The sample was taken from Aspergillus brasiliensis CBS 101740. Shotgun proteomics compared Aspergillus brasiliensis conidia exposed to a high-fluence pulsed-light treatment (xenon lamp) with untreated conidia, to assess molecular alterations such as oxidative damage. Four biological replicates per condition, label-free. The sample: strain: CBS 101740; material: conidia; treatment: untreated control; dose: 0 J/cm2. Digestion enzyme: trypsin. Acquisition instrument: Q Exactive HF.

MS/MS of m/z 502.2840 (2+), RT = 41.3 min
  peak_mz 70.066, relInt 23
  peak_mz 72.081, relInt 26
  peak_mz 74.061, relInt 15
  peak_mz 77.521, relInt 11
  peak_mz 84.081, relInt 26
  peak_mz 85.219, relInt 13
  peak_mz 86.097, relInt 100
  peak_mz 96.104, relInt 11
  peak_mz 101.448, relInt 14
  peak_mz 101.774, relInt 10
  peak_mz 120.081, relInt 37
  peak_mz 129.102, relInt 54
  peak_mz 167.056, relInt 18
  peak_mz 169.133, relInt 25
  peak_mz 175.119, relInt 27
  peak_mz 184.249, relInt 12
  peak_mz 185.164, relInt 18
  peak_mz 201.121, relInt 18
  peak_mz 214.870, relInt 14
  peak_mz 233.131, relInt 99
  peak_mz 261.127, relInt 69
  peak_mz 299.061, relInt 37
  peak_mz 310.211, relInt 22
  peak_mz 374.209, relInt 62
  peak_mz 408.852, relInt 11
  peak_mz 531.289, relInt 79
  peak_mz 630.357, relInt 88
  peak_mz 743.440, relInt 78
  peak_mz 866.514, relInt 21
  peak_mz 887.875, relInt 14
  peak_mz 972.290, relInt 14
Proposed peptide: M(ox)LIVGGLER
Estimated probability: 99%
Could also be: none close
PTMs: oxidation on M1
Chemical formula: C43H78N12O13S
Precursor error: +0.2 ppm
Explained intensity: 61%
Backbone bonds with an ion: 4 of 8
Measured neutral mass: 1002.553 Da
Stretches of unproven order: M1-L2, G5-E8
Identified fragments: 175.119: y1; 531.289: y5; 630.357: y6; 743.440: y7; 261.127: b2; 374.209: b3; 310.211: b3-CH4SO; 233.131: a2; 72.081: imm(V); 86.097: imm(L/I)